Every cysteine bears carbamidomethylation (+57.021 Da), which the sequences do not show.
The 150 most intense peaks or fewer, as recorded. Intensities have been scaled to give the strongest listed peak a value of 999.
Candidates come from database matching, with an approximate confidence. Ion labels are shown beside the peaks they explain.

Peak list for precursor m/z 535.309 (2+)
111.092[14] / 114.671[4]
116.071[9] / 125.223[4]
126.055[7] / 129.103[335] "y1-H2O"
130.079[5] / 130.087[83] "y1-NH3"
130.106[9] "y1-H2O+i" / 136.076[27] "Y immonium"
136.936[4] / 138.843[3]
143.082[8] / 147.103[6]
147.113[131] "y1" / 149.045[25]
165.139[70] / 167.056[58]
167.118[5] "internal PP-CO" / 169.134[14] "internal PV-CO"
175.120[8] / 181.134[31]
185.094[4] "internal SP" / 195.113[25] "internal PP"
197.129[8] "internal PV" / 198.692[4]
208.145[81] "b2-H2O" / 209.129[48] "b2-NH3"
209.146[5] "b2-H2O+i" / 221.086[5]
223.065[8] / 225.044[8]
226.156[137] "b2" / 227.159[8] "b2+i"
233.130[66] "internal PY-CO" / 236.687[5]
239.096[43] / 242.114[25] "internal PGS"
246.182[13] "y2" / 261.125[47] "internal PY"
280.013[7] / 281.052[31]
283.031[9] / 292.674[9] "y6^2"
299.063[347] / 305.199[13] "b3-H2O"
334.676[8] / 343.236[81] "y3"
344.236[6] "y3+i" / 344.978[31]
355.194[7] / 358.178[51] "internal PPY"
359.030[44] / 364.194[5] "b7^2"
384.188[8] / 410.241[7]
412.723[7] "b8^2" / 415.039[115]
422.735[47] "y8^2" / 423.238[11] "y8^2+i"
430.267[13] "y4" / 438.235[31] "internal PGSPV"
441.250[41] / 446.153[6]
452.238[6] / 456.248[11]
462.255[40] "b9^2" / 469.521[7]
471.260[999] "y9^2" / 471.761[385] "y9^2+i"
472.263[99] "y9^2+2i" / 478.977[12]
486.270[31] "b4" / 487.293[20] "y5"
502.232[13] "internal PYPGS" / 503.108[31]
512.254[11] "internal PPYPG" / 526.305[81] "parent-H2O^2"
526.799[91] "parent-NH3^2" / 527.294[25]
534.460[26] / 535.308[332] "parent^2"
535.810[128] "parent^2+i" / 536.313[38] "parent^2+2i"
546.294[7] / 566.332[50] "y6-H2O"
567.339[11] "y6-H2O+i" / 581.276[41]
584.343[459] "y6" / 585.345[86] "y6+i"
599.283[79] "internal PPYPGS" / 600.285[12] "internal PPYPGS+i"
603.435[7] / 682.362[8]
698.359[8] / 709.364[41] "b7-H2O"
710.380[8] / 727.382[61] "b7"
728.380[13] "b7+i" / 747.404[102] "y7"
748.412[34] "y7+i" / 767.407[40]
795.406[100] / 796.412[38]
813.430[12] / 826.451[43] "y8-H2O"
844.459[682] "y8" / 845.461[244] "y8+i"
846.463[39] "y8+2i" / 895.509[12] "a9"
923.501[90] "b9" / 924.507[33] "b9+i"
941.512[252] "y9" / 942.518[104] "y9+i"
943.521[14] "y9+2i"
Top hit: KPPYPGSPVK [99%]
Calculated mass: 1068.5968 Da
Matched intensity: 82%
Protein: MAP7 domain-containing protein 2 (MAP7D2, Q96T17)
Position in protein: 309-318
Precursor neutral mass: 1068.603 Da
Residues whose order the peaks leave open: none

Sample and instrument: Species sampled: Homo sapiens. MS2 fragmentation method: HCD.